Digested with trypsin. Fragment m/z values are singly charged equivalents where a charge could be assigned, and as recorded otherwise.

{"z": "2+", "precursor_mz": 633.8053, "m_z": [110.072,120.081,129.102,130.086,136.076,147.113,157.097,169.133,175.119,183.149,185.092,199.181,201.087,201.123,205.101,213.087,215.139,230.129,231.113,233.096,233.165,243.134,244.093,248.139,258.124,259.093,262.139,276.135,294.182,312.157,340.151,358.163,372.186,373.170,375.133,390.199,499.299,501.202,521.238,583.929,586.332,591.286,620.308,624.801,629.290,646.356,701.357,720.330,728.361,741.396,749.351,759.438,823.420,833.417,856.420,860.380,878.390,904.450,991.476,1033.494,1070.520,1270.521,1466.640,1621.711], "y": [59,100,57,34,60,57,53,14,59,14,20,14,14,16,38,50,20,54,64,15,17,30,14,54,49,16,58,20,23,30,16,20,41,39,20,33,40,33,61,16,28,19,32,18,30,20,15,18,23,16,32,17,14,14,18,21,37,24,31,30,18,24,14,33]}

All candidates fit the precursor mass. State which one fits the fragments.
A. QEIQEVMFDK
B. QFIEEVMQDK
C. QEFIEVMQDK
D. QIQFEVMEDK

It is B, QFIEEVMQDK. Totals of matched b and y ions: 2 for A, 9 for B, 6 for C and 2 for D.

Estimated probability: 99%
Annotated peaks: 147.113 [y1 +K] | 262.139 [y2 +D] | 390.199 [y3 +Q] | 521.238 [y4 +M] | 620.308 [y5 +V] | 749.351 [y6 +E] | 878.390 [y7 +E] | 991.476 [y8 +I] | 276.135 [b2 +QF] | 129.102 [y1-H2O] | 130.086 [y1-NH3] | 372.186 [y3-H2O] | 373.170 [y3-NH3] | 258.124 [b2-H2O] | 629.290 [b5-H2O] | 728.361 [b6-H2O] | 860.380 [b7-NH3] | 248.139 [a2] | 624.801 [precursor-H2O^2] | 340.151 [internal EEV-H2O] | 358.163 [internal EEV] | 375.133 [internal MQD] | 120.081 [imm F]